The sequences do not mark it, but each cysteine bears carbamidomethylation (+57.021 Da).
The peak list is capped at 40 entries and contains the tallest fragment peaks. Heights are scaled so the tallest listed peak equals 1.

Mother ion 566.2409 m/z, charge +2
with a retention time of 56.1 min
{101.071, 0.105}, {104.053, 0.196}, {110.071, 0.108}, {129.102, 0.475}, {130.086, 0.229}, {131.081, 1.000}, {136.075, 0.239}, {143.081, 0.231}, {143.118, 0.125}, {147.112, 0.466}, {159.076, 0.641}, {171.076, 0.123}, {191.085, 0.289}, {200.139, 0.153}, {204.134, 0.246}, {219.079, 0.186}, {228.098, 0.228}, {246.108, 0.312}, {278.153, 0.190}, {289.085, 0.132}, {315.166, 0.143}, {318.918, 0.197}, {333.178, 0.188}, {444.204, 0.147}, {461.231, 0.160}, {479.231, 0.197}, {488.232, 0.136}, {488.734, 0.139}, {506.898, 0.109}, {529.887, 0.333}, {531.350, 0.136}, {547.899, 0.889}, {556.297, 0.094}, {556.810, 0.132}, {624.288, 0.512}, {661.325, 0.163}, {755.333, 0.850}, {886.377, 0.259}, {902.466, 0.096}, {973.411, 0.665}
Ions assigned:
147.112  y(1) +K
204.134  y(2) +G
333.178  y(3) +E
461.231  y(4) +Q
755.333  y(6) +MY
886.377  y(7) +M
973.411  y(8) +S
159.076  b(2) +SA
246.108  b(3) +S
129.102  y(1)-H2O
130.086  y(1)-NH3
315.166  y(3)-H2O
444.204  y(4)-NH3
228.098  b(3)-H2O
131.081  a(2)
191.085  internal SM-CO
219.079  internal SM
101.071  immonium Q
104.053  immonium M
136.075  immonium Y
Rank 1: SASMMYQEGK
Certainty: secure
Other contenders: none found
Mods: none; Molecular formula: C46H74N12O17S2; Bonds covered: 7 of 9; Protein's organism: Homo sapiens; Stretches of unproven order: S1-A2, M5-Y6

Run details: Sample from Homo sapiens. Conditions of this sample: material: colorectal tissue, microdissected cells (FFPE); clinical group: normal mucosa. The peptide ions were fragmented by HCD.